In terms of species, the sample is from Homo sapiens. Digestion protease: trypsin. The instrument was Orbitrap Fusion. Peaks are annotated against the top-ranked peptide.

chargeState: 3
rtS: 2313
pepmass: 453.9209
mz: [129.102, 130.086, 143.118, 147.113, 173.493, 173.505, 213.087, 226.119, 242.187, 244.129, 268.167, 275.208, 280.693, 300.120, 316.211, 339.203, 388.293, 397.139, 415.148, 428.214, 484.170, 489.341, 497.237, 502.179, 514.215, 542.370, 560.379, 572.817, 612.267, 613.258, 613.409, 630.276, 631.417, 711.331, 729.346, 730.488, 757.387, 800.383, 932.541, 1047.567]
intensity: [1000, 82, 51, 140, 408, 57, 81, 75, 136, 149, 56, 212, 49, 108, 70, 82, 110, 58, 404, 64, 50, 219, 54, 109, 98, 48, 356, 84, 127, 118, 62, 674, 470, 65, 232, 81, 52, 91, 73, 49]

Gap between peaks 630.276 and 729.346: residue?
Delta = 99.070; match: valine (V) (residue mass 99.068).

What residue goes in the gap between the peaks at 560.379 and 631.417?
With a residue mass of 71.037, alanine (A) matches the gap of 71.038.

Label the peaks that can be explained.
y1 +K 147.11, y2 +K 275.21, y3 +L 388.29, y4 +T 489.34, y5 +A 560.38, y5²⁺ 280.69, y6 +A 631.42, y6²⁺ 316.21, y7 +V 730.49, y9 +SD 932.54, y10 +D 1047.57, y11²⁺ +P 572.82, b4 428.21, b6 +SD 630.28, b7 +V 729.35, b8 +A 800.38, y1-H2O 129.10, y1-NH3 130.09, y5-H2O 542.37, y6-H2O 613.41, b5-H2O 497.24, b6-H2O 612.27, b6-NH3 613.26, b7-H2O 711.33, PD internal 213.09, AAT-H2O internal 226.12, LK internal 242.19, AAT internal 244.13, SPD internal 300.12, PDSD internal 415.15, PDSDV internal 514.22

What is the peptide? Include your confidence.
KSPDSDVAATLKK
Certainty: 99%

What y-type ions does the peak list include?
y1, y2, y3, y4, y5, y6, y7, y9, y10 and y11.

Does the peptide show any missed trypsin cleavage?
The chain stayed uncut after K1 and K12, which makes 2.

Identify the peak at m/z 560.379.
m/z 560.379 corresponds to y5, i.e. the last 5 residues (ATLKK), charge 1+.

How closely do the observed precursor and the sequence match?
The theoretical m/z is 453.9208, which gives an error of +0.2 ppm.